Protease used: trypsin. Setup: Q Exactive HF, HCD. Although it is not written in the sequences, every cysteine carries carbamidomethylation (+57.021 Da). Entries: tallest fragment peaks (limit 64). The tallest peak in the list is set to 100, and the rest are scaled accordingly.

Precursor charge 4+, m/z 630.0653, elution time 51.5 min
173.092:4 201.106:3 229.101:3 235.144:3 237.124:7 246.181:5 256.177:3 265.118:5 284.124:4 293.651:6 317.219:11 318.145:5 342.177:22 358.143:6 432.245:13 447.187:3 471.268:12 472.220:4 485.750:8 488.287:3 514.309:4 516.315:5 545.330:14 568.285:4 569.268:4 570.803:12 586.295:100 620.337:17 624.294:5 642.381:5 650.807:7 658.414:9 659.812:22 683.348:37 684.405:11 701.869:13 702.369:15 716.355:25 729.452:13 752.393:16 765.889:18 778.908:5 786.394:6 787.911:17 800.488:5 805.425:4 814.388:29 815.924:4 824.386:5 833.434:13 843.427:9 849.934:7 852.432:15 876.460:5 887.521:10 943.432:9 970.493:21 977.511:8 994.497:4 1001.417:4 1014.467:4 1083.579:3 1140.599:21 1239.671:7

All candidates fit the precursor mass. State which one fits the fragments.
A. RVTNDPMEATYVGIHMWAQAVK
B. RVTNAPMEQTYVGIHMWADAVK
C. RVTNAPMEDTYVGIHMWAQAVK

Selected: A, RVTNDPMEATYVGIHMWAQAVK. Count the b and y ions that match: 25 for A, 5 for B and 16 for C.

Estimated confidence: 0.99
Marked peaks: 173.09 [int. AT], 201.11 [int. PM-CO], 229.10 [int. PM], 237.12 [int. TY-CO], 246.18 [y2], 256.18 [b2], 265.12 [int. TY], 293.65 [b5²⁺], 317.22 [y3], 342.18 [b6²⁺], 358.14 [int. PME], 471.27 [b4], 472.22 [b8²⁺], 485.75 [y8²⁺], 516.32 [y5], 568.29 [b5-H2O], 569.27 [b5-NH3], 570.80 [y10²⁺], 586.30 [b5], 620.34 [y11²⁺], 683.35 [b6], 701.87 [y12²⁺], 702.37 [y12²⁺ isotope], 752.39 [y13²⁺], 778.91 [y14-H2O²⁺], 786.39 [a7], 787.91 [y14²⁺], 814.39 [b7], 833.43 [y7], 843.43 [y15-H2O²⁺], 852.43 [y15²⁺], 943.43 [b8], 970.49 [y8], 1014.47 [b9], 1083.58 [y9], 1140.60 [y10], 1239.67 [y11]